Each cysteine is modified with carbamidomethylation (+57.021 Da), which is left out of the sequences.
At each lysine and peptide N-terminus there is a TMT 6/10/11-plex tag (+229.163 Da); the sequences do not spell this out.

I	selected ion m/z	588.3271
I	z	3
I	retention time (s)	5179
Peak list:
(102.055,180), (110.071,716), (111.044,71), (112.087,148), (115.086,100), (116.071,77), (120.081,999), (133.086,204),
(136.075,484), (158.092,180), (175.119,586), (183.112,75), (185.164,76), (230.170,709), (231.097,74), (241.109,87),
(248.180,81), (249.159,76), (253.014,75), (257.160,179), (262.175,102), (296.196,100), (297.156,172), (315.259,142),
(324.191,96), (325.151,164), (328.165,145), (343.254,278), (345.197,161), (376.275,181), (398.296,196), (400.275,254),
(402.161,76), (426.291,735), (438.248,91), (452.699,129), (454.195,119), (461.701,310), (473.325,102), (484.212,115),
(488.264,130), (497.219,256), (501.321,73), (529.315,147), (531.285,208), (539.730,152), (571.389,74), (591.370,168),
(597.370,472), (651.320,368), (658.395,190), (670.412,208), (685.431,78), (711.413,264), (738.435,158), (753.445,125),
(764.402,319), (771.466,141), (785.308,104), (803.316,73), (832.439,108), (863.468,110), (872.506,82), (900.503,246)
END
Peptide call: PVPFTEVLYNAQR 99%
PTMs: only the fixed ones | Monoisotopic mass: 1761.9617 Da | Mass error: -1.2 ppm | Explained intensity: 44% | Bonds covered: 7 of 12 | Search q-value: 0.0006 | Protein: Protein HP-20 homolog (Q2KIT0) | Residues: 85-97 | Species: Bos taurus
Annotation: immonium E 102.055, immonium R-NH3 112.087, immonium F 120.081, immonium Y 136.075, y1-NH3 158.092, y1 175.119, intact tag 230.170, a2 398.296, b2 426.291, y5 651.320, b4 670.412, b5-H2O 753.445, y6 764.402, b5 771.466, y7 863.468, a6 872.506, b6 900.503

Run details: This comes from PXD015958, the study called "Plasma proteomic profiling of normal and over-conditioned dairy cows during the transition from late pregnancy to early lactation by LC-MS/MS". Source organism: Bos taurus. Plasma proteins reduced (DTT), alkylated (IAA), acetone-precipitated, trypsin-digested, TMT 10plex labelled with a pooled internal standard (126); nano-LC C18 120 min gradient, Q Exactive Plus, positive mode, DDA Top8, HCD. Sample conditions: strain: Holstein; material: blood plasma. Enzyme used for proteolysis: trypsin. Recorded on Q Exactive Plus.